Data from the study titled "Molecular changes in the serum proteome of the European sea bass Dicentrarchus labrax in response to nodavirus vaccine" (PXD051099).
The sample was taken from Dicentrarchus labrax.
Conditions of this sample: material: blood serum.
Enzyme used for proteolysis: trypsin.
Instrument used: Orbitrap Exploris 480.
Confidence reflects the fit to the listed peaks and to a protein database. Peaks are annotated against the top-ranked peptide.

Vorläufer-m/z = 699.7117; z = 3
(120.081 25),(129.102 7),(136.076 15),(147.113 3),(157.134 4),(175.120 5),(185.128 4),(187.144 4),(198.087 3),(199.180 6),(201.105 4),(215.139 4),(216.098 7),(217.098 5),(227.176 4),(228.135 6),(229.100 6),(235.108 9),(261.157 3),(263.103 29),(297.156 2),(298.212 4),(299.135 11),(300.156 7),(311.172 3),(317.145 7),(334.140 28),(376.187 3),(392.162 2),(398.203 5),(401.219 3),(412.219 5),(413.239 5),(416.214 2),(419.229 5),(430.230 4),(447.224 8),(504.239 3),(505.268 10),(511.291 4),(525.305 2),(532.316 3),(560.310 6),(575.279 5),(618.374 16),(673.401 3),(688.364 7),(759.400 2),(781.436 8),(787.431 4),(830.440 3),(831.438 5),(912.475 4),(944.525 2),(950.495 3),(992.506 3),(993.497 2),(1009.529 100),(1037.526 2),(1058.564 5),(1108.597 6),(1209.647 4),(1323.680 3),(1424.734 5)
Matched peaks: 175.120 -> y1, 618.374 -> y5, 781.436 -> y6, 912.475 -> y7, 1009.529 -> y8, 505.268 -> y8²⁺, 1108.597 -> y9, 1209.647 -> y10, 1323.680 -> y11, 1424.734 -> y12, 263.103 -> b2, 334.140 -> b3, 447.224 -> b4, 560.310 -> b5, 992.506 -> y8-NH3, 235.108 -> a2, 419.229 -> a4, 532.316 -> a5, 157.134 -> internal AL-CO, 185.128 -> internal AL, 187.144 -> internal IT-CO, 198.087 -> internal TN-H2O, 199.180 -> internal LL-CO, 201.105 -> internal PM-CO, 215.139 -> internal IT, 216.098 -> internal TN, 227.176 -> internal LL, 229.100 -> internal PM, 298.212 -> internal ALL, 299.135 -> internal TNT-H2O, 300.156 -> internal DAL, 317.145 -> internal TNT, 392.162 -> internal PMY, 412.219 -> internal NTVP, 413.239 -> internal DALL, 416.214 -> internal TNTV, 430.230 -> internal ITNT, 120.081 -> imm F, 136.076 -> imm Y
Ranked matches: {"FDALLITNTVPMYPAFKR": "confident, 99%"}
PTMs: none | Molecular formula: C99H153N23O25S | Mass error: +0.2 ppm | Share of listed intensity explained: 81% | Bond coverage: 13 of 17 | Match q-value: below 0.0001 | Order taken from the database: F1-D2, P14-K17